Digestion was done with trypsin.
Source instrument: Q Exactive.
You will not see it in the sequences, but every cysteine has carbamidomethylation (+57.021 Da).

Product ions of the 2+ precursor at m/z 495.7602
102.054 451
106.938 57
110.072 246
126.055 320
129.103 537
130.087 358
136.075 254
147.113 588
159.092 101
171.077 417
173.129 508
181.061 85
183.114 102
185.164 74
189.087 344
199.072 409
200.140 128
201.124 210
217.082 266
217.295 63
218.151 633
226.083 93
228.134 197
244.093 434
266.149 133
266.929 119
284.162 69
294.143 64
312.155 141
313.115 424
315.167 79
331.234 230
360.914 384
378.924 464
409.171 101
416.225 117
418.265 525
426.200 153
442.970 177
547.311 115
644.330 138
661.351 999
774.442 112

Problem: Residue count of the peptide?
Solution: 9 residues long.

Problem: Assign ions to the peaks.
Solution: 147.113 -> y(1) | 218.151 -> y(2) | 331.234 -> y(3) | 418.265 -> y(4) | 547.311 -> y(5) | 661.351 -> y(6) | 774.442 -> y(7) | 217.082 -> b(2) | 129.103 -> y(1)-18 | 130.087 -> y(1)-17 | 200.140 -> y(2)-18 | 201.124 -> y(2)-17 | 644.330 -> y(6)-17 | 199.072 -> b(2)-18 | 312.155 -> b(3)-18 | 426.200 -> b(4)-18 | 102.054 -> a(1) | 189.087 -> a(2) | 226.083 -> internal NE-18 | 228.134 -> internal IN | 244.093 -> internal NE | 315.167 -> internal SIN

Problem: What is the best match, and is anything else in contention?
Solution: ESINESLAK
Confidence in the match: 99%

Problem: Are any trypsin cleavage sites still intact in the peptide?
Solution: Zero.